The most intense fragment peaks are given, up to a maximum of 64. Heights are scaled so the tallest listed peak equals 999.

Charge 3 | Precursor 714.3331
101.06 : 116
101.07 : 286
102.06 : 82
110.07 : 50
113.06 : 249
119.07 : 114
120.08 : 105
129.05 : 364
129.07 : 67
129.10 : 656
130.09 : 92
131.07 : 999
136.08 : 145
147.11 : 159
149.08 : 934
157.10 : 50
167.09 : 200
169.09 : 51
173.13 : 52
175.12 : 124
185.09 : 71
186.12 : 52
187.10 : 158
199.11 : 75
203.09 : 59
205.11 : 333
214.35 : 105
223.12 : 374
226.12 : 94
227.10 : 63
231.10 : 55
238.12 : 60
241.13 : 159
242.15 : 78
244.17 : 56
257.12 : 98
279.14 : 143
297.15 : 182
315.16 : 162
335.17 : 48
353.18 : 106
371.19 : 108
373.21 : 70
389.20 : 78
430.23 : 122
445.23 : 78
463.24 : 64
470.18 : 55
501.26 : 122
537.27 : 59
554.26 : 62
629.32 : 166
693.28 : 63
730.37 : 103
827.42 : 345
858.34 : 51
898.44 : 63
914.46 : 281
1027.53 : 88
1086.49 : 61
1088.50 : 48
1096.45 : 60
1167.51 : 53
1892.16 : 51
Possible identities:
#1 AGQPEAGDGTTEISPTGAAGPEK (90%)
Elemental formula: C88H141N25O37 | Precursor error: -6.8 ppm | Bond coverage: 12 of 22 | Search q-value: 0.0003 | Protein: Ribosome biogenesis protein NOP53 (Nop53, Q8BK35) | Protein positions: 316-338 | Protein's organism: Mus musculus | Order taken from the database: A1-G2, P4-A6, G7-E12, G17-A18, P21-E22
Peak identities: y1-H2O 129.10, y9 827.42, a2 101.07, y10 914.46, int. AAGP 297.15, y7 629.32, y7^2 315.16, y1 147.11, y5 501.26, y4 430.23, y8 730.37, b3 257.12, int. AGP 226.12, y1-NH3 130.09, y11 1027.53, E immonium 102.06, int. TTEI 445.23, y3 373.21, b2 129.07, b6 554.26, b12-H2O 1096.45, int. PEAGD 470.18

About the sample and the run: Sample: Mus musculus. Digest: trypsin. The spectra come from Q Exactive HF, and fragmentation was by HCD.